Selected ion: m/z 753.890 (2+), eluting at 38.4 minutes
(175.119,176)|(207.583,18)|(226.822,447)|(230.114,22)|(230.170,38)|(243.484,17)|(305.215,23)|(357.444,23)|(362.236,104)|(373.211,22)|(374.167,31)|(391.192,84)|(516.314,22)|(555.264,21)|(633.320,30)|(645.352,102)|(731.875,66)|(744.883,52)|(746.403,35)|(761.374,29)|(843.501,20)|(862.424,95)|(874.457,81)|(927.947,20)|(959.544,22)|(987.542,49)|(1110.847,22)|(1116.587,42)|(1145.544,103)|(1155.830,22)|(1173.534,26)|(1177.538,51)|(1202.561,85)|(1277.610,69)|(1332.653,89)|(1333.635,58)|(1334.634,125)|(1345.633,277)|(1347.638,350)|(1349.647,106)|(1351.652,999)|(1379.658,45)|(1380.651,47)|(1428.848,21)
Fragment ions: y1 at 175.119, y3 at 391.192, y5 at 633.320, y6 at 761.374, y7 at 862.424, y10 at 1145.544, b1 at 362.236, b3 at 516.314, b4 at 645.352, b5 at 746.403, b6 at 874.457, b7 at 987.542, b8 at 1116.587, b10 at 1332.653, y3-NH3 at 374.167, a7 at 959.544, precursor-H2O++ at 744.883, cleaved tag at 305.215
Matches:
1. (tmtpro)-GPGETQLETDR [firm]
PTMs: a TMTpro tag on the N-terminus; Share of listed intensity explained: 28%; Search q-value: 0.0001; Observed mass: 1505.765 Da; Residues the ladder does not order: P2-G3, T9-D10

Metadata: Enzyme used for proteolysis: trypsin. The experiment used Orbitrap Fusion Lumos as its mass spectrometer.